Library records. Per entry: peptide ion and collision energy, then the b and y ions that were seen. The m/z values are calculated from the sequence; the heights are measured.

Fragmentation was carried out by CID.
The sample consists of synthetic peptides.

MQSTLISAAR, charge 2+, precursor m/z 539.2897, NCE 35
  175.119 [3] (y1)
  246.156 [3] (y2)
  259.158 [1] (y5²⁺)
  260.106 [30] (b2)
  315.700 [1] (y6²⁺)
  317.193 [6] (y3)
  347.138 [7] (b3)
  366.224 [1] (y7²⁺)
  404.225 [30] (y4)
  409.740 [1] (y8²⁺)
  473.769 [8] (y9²⁺)
  517.309 [41] (y5)
  561.270 [9] (b5)
  630.393 [15] (y6)
  674.354 [8] (b6)
  731.441 [18] (y7)
  761.386 [2] (b7)
  818.473 [100] (y8)
  832.423 [2] (b8)
  903.460 [3] (b9)
  946.532 [5] (y9)

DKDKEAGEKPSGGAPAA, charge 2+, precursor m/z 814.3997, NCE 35
  244.129 [3] (b2)
  258.145 [15] (y3)
  329.182 [1] (y4)
  359.156 [10] (b3)
  386.203 [1] (y5)
  437.201 [1] (b8²⁺)
  443.225 [1] (y6)
  487.251 [13] (b4)
  501.249 [3] (b9²⁺)
  571.278 [2] (y13²⁺)
  593.291 [1] (b11²⁺)
  616.294 [8] (b5)
  627.310 [47] (y8)
  635.325 [17] (y14²⁺)
  650.312 [4] (b13²⁺)
  685.831 [35] (b14²⁺)
  687.331 [11] (b6)
  692.839 [16] (y15²⁺)
  734.357 [12] (b15²⁺)
  744.352 [5] (b7)
  755.405 [47] (y9)
  756.886 [100] (y16²⁺)
  769.876 [49] (b16²⁺)
  873.395 [40] (b8)
  884.447 [8] (y10)
  941.469 [35] (y11)
  1001.490 [37] (b9)
  1012.506 [58] (y12)
  1098.543 [3] (b10)
  1141.548 [22] (y13)
  1185.575 [4] (b11)
  1242.596 [4] (b12)
  1269.643 [15] (y14)
  1299.618 [7] (b13)
  1370.655 [52] (b14)
  1384.670 [5] (y15)

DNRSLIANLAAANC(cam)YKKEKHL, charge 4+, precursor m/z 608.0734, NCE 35
  199.132 [1] (y3²⁺)
  218.803 [1] (y5³⁺)
  230.077 [1] (b2)
  237.109 [1] (b4²⁺)
  269.161 [4] (y2)
  293.651 [1] (b5²⁺)
  315.855 [1] (y7³⁺)
  327.700 [1] (y5²⁺)
  350.193 [1] (b6²⁺)
  369.199 [1] (y8³⁺)
  385.711 [2] (b7²⁺)
  386.178 [1] (b3)
  391.748 [1] (y6²⁺)
  397.256 [1] (y3)
  407.213 [1] (y9³⁺)
  442.733 [6] (b8²⁺)
  454.571 [2] (y11³⁺)
  473.210 [1] (b4)
  473.279 [1] (y7²⁺)
  478.250 [4] (y12³⁺)
  499.275 [23] (b9²⁺)
  515.945 [4] (y13³⁺)
  526.298 [8] (y4)
  534.793 [4] (b10²⁺)
  553.295 [1] (y8²⁺)
  553.959 [6] (y14³⁺)
  570.312 [3] (b11²⁺)
  577.638 [8] (y15³⁺)
  586.294 [5] (b5)
  592.633 [1] (b16³⁺)
  615.333 [1] (y16³⁺)
  635.332 [1] (b17³⁺)
  645.835 [21] (y10²⁺)
  654.393 [1] (y5)
  662.852 [1] (b13²⁺)
  678.346 [2] (b18³⁺)
  681.353 [78] (y11²⁺)
  699.378 [9] (b6)
  716.872 [100] (y12²⁺)
  721.044 [9] (b19³⁺)
  734.072 [2] (y19³⁺)
  742.867 [1] (b14²⁺)
  770.416 [7] (b7)
  773.414 [20] (y13²⁺)
  782.488 [1] (y6)
  824.399 [1] (b15²⁺)
  830.435 [15] (y14²⁺)
  865.954 [8] (y15²⁺)
  884.458 [11] (b8)
  888.446 [1] (b16²⁺)
  922.496 [1] (y16²⁺)
  945.552 [1] (y7)
  952.494 [1] (b17²⁺)
  997.543 [1] (b9)
  1022.554 [1] (y18²⁺)
  1068.580 [1] (b10)
  1100.605 [1] (y19²⁺)
  1139.617 [1] (b11)
  1149.592 [1] (b20²⁺)
  1210.654 [1] (b12)
  1219.625 [1] (y9)
  1361.699 [1] (y11)

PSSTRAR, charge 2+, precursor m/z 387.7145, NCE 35
  175.119 [100] (y1)
  185.092 [24] (b2)
  246.156 [20] (y2)
  252.156 [14] (y4²⁺)
  265.140 [5] (b5²⁺)
  272.124 [6] (b3)
  295.672 [26] (y5²⁺)
  339.188 [34] (y6²⁺)
  373.172 [48] (b4)
  402.257 [3] (y3)
  503.305 [10] (y4)
  529.273 [17] (b5)
  590.337 [22] (y5)
  600.310 [31] (b6)
  677.369 [79] (y6)